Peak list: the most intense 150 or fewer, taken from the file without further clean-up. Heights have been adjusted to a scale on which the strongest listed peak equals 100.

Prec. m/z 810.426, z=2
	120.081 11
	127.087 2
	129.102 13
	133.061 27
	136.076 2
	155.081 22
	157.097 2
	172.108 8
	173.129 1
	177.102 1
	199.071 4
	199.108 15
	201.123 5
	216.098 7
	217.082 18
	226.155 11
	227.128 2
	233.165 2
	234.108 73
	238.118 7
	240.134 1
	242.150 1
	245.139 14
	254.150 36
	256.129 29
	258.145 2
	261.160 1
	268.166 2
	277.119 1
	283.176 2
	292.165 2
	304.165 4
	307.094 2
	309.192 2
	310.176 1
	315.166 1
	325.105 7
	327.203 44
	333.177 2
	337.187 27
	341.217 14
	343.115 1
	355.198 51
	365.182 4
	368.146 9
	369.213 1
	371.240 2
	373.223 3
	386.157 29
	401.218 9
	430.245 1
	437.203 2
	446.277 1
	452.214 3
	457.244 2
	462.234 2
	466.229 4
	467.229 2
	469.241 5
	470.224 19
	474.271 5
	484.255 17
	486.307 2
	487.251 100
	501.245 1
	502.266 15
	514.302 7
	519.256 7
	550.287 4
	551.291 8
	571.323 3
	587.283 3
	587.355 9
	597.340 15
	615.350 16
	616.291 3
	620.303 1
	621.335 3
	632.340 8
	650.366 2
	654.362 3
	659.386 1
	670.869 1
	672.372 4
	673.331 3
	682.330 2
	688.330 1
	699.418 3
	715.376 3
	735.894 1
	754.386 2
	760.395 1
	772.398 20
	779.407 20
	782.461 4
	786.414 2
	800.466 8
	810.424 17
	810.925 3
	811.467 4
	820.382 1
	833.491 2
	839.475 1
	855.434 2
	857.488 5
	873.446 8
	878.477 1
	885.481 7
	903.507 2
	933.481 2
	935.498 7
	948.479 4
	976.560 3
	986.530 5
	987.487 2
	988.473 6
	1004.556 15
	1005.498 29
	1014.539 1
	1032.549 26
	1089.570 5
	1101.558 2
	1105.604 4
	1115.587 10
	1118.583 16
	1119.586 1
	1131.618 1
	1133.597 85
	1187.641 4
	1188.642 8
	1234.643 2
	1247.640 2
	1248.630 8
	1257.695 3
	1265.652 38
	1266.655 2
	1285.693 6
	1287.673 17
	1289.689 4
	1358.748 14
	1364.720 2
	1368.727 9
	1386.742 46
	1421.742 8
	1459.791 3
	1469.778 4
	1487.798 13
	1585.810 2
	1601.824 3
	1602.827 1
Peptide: TPGVFIGKGFEPGVTN
How sure: 0.99
Modifications: none
Molecular formula: C75H114N18O22
Theoretical neutral mass: 1618.8355 Da
Intensity explained: 75%
Bond coverage: 13 of 15
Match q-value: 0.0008
From protein: Periostin (POSTN, Q15063)
Protein's organism: Homo sapiens
Explained peaks: 120.081 (immonium F) | 127.087 (internal PG-CO) | 129.102 (internal GV-CO) | 133.061 (y1+) | 155.081 (internal PG) | 157.097 (internal GV) | 173.129 (internal VT-CO) | 199.108 (b2+) | 201.123 (internal VT) | 216.098 (y2-H2O+) | 217.082 (y2-NH3+) | 233.165 (internal FI-CO) | 234.108 (y2+) | 238.118 (b3-H2O+) | 240.134 (internal GVT-H2O) | 254.150 (internal PGV) | 256.129 (b3+) | 258.145 (internal GVT) | 261.160 (internal FI) | 277.119 (internal FE) | 304.165 (internal GVF) | 315.166 (y3-H2O+) | 327.203 (a4+) | 333.177 (y3+) | 337.187 (b4-H2O+) | 355.198 (b4+) | 401.218 (internal PGVF) | 446.277 (internal FIGK) | 462.234 (internal KGFE) | 466.229 (y9-NH3++) | 469.241 (y5-H2O+) | 470.224 (y5-NH3+) | 474.271 (a5+) | 484.255 (b5-H2O+) | 487.251 (y5+) | 502.266 (b5+) | 514.302 (internal PGVFI) | 571.323 (internal PGVFIG) | 587.355 (a6+) | 597.340 (b6-H2O+) | 615.350 (b6+) | 616.291 (y6+) | 654.362 (b7-H2O+) | 672.372 (b7+) | 782.461 (b8-H2O+) | 800.466 (b8+) | 810.424 (p++) | 810.925 (p++ iso1) | 820.382 (y8+) | 839.475 (b9-H2O+) | 857.488 (b9+) | 948.479 (y9+) | 976.560 (a10+) | 987.487 (y10-H2O+) | 988.473 (y10-NH3+) | 1004.556 (b10+) | 1005.498 (y10+) | 1101.558 (y11-NH3+) | 1105.604 (a11+) | 1115.587 (b11-H2O+) | 1118.583 (y11+) | 1119.586 (y11+ iso1) | 1133.597 (b11+) | 1247.640 (y12-H2O+) | 1248.630 (y12-NH3+) | 1265.652 (y12+) | 1266.655 (y12+ iso1) | 1287.673 (b13+) | 1358.748 (a14+) | 1364.720 (y13+) | 1368.727 (b14-H2O+) | 1386.742 (b14+) | 1421.742 (y14+) | 1459.791 (a15+) | 1469.778 (b15-H2O+) | 1487.798 (b15+)

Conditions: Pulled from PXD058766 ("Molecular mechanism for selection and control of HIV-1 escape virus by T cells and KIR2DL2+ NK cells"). Species in the dataset: Homo sapiens and Human immunodeficiency virus 1. The sample: strain: CD4.221-C*12:02; material: B lymphoblastoid cells; treatment: HIV-1 NL4-3 PolV472A infection; genotype: virus Pol V472A mutant; time: 3 days post infection; extract: HLA class I peptides (W6/32 immunoprecipitation); fraction: odd fraction pool. Proteolytic digestion was not part of the sample preparation. The instrument in this experiment was Q Exactive HF.